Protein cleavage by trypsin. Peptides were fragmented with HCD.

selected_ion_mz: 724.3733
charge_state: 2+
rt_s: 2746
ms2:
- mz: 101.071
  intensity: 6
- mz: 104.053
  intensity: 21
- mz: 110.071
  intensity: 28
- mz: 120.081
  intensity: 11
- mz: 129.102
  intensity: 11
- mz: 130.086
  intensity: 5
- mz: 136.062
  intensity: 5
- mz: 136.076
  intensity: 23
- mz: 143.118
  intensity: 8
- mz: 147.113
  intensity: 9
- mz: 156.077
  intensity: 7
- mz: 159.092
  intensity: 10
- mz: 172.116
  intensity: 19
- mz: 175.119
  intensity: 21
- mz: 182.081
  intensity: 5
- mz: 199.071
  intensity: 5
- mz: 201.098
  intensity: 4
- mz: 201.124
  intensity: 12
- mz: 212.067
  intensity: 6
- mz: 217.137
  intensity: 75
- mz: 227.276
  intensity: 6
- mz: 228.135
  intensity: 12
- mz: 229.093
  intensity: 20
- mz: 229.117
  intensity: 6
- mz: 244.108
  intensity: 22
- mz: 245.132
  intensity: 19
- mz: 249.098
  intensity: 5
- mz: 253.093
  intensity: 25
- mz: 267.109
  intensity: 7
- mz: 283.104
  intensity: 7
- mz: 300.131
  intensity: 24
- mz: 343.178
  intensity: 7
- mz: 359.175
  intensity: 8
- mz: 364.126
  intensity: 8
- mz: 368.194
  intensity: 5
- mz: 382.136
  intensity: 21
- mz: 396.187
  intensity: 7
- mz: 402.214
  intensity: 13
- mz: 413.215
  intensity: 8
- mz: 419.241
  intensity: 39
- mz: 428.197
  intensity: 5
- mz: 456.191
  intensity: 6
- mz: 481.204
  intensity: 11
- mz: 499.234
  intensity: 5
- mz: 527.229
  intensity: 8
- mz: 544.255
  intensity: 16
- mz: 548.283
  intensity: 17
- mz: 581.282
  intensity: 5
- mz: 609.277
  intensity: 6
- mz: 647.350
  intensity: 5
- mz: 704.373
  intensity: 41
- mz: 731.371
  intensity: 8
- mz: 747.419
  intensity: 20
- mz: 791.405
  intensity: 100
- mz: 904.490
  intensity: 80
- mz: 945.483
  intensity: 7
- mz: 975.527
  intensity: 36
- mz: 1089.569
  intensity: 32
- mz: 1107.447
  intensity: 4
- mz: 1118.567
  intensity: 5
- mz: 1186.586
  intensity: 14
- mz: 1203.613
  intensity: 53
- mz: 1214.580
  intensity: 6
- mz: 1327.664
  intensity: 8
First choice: MINNALSGVEPFR - confident, 99%
Matched intensity: 67%
Cleavages seen: 10 of 12
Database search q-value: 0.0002
Neutral mass: 1446.732 Da
Specificity: one end was not made by the enzyme
Fragment ions: 791.405 y7, 904.490 y8, 217.137 a2, 1203.613 y11, 704.373 y6, 419.241 y3, 975.527 y9, 1089.569 y10, 300.131 internal NNA, 104.053 imm M, 175.119 y1, 229.093 internal NN, 245.132 b2, 548.283 y4, 544.255 b5, 1186.586 y11-NH3, 402.214 y3-NH3, 228.135 internal IN, 201.124 internal LS, 120.081 imm F, 413.215 internal INNA, 359.175 b3, 527.229 b5-NH3, 229.117 internal VE, 456.191 b4-NH3, 647.350 y5, 201.098 internal NN-CO